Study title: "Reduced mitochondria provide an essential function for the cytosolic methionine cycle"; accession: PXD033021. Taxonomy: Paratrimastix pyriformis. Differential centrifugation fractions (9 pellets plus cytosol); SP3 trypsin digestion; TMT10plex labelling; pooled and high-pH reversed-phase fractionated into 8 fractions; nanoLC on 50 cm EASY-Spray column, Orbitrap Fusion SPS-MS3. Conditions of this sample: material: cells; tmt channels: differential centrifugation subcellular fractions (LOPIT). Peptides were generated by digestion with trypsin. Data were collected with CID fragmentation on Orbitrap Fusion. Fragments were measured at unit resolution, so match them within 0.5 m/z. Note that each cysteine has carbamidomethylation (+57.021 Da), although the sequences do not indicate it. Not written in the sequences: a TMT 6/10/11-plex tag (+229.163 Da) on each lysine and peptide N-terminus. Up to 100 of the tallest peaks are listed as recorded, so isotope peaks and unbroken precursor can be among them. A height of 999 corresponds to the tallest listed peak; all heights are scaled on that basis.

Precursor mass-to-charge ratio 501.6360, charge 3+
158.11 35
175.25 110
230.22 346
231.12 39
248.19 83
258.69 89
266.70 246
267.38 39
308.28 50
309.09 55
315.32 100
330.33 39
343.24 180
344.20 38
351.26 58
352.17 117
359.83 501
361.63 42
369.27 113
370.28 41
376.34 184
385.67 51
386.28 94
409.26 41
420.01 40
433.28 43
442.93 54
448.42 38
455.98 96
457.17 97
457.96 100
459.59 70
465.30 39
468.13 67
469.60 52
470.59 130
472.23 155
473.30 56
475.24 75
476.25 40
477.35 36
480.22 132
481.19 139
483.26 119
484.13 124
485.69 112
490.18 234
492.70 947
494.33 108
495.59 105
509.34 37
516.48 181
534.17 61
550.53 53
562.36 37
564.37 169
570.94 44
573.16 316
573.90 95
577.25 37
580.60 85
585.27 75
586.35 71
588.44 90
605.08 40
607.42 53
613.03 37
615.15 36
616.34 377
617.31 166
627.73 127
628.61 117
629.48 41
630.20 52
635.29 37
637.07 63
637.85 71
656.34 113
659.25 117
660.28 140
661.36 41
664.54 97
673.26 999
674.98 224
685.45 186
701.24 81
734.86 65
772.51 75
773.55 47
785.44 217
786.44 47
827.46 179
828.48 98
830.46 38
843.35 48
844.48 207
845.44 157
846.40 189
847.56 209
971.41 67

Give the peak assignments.
y1 at 376.34 | y2^2 at 266.70 | y4^2 at 359.83 | y5 at 847.56 | y7^2 at 516.48 | b1 at 343.24 | b2 at 472.23 | b4 at 656.34 | b5 at 785.44 | b7 at 971.41 | b8^2 at 564.37 | parent-H2O^3 at 495.59 | b2+i at 473.30 | b5+i at 786.44

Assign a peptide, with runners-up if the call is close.
LELAEADRK
How sure: 0.99

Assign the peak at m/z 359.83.
You are looking at y4^2 at m/z 359.83, which corresponds to the last 4 residues (ADRK), charge 2+.

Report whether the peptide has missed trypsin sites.
1 found, after R8.